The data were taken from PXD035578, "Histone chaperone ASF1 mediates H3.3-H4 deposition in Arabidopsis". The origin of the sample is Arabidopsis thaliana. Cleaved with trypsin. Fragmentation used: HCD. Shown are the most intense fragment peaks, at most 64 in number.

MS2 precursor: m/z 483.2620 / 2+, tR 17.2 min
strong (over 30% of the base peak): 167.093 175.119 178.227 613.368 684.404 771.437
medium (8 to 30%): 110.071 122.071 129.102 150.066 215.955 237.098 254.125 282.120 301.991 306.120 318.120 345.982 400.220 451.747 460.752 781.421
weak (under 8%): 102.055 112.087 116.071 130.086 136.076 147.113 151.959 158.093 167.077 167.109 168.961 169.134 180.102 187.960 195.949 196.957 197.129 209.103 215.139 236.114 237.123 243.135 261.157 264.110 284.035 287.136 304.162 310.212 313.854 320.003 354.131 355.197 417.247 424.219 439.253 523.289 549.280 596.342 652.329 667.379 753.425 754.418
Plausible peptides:
#1 H(cam)SAPVLER (prob. 0.50)
#2 (cam)-HSAPVLER (prob. 0.40)
Too few site-determining ions to place the modification firmly.
Measured neutral mass: 964.509 Da
Labelled peaks, assuming the first: 167.093 a(1)+ | 771.437 y(7)+ | 684.404 y(6)+ | 175.119 y(1)+ | 613.368 y(5)+ | 282.120 b(2)+ | 110.071 immonium H | 254.125 a(2)+ | 400.220 y(3)-NH3+ | 596.342 y(5)-NH3+ | 197.129 int(PV) | 264.110 b(2)-H2O+ | 169.134 int(PV-CO) | 549.280 b(5)+ | 243.135 int(LE) | 310.212 int(PVL) | 753.425 y(7)-H2O+ | 158.093 y(1)-NH3+ | 215.139 int(LE-CO) | 417.247 y(3)+ | 102.055 immonium E | 112.087 immonium R-NH3 | 667.379 y(6)-NH3+ | 304.162 y(2)+ | 355.197 int(SAPV) | 439.253 int(PVLE) | 754.418 y(7)-NH3+ | 287.136 y(2)-NH3+